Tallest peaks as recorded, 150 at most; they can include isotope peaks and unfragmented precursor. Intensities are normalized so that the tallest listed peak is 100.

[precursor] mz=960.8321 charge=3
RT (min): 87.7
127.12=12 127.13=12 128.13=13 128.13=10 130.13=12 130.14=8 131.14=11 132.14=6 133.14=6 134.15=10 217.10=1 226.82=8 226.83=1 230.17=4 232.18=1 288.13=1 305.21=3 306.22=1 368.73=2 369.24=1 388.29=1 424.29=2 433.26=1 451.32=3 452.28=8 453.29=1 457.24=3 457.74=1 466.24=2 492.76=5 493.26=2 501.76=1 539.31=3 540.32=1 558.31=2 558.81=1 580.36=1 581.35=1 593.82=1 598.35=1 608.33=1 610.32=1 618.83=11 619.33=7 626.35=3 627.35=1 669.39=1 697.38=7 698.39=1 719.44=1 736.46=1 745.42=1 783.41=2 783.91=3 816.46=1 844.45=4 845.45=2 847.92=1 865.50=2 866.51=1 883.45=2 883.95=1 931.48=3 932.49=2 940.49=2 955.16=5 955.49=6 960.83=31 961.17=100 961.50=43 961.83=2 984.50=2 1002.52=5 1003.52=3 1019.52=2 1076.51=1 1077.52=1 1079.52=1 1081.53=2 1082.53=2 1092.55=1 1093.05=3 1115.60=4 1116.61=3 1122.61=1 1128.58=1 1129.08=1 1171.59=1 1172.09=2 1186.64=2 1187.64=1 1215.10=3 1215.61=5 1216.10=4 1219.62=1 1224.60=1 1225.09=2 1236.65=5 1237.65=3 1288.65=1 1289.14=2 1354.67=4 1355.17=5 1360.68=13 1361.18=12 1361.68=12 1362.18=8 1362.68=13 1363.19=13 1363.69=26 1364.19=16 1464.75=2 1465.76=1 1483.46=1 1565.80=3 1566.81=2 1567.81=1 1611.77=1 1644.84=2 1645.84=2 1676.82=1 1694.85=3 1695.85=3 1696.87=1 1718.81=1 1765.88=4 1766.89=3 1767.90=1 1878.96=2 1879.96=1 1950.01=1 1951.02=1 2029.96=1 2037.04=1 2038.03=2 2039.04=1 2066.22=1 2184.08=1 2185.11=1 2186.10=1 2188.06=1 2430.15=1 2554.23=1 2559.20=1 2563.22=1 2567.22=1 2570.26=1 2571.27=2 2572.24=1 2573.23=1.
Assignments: y1 at 451.32; y2 at 580.36; y3 at 736.46; y3 2+ at 368.73; y4 at 865.50; y4 2+ at 433.26; y6 at 1122.61; y7 at 1236.65; y7 2+ at 618.83; y9 at 1464.75; y10 at 1565.80; y10 2+ at 783.41; y11 at 1694.85; y11 2+ at 847.92; y12 at 1765.88; y12 2+ at 883.45; y13 at 1878.96; y14 at 1950.01; y15 at 2037.04; y16 2+ at 1092.55; y18 2+ at 1171.59; y19 2+ at 1215.10; b1 at 452.28; b2 at 539.31; b3 at 626.35; b4 at 697.38; b5 at 844.45; b6 at 931.48; b7 at 1002.52; b8 at 1115.60; b9 at 1186.64; b13 at 1644.84; b19 at 2430.15; y3-NH3 at 719.44; y7-NH3 at 1219.62; y7-NH3 2+ at 610.32; b3-H2O at 608.33; b7-H2O at 984.50; a1 at 424.29; a3 at 598.35; a4 at 669.39; a5 at 816.46; precursor-NH3 3+ at 955.16; precursor 3+ at 960.83; intact tag at 305.21; reporter ion at 127.12; reporter ion at 127.13; reporter ion at 128.13; reporter ion at 128.13; reporter ion at 130.13; reporter ion at 130.14; reporter ion at 131.14; reporter ion at 132.14; reporter ion at 133.14; reporter ion at 134.15; intact tag isotope at 306.22; y3 2+ isotope at 369.24; b1 isotope at 453.29; b2 isotope at 540.32; y7 2+ isotope at 619.33; b3 isotope at 627.35; b4 isotope at 698.39; y10 2+ isotope at 783.91; b5 isotope at 845.45; y4 isotope at 866.51; y12 2+ isotope at 883.95; b6 isotope at 932.49; precursor-NH3 3+ isotope at 955.49; precursor 3+ isotope at 961.17; precursor 3+ 2nd isotope at 961.50; precursor 3+ 3rd isotope at 961.83; b7 isotope at 1003.52; y16 2+ isotope at 1093.05; b8 isotope at 1116.61; y18 2+ isotope at 1172.09; b9 isotope at 1187.64; y19 2+ isotope at 1215.61; y7 isotope at 1237.65; y9 isotope at 1465.76; y10 isotope at 1566.81; y10 2nd isotope at 1567.81; b13 isotope at 1645.84; y11 isotope at 1695.85; y12 isotope at 1766.89; y12 2nd isotope at 1767.90; y13 isotope at 1879.96; y14 isotope at 1951.02
Potential peptides:
1. [+304.2071]-FSSAFSALAETLDNQEEREK[+304.2071] | 0.99
Calculated monoisotopic mass: 2879.4798 Da
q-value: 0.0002
Observed mass: 2879.474 Da

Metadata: The proteins had been digested by trypsin. Instrument = Orbitrap Fusion Lumos.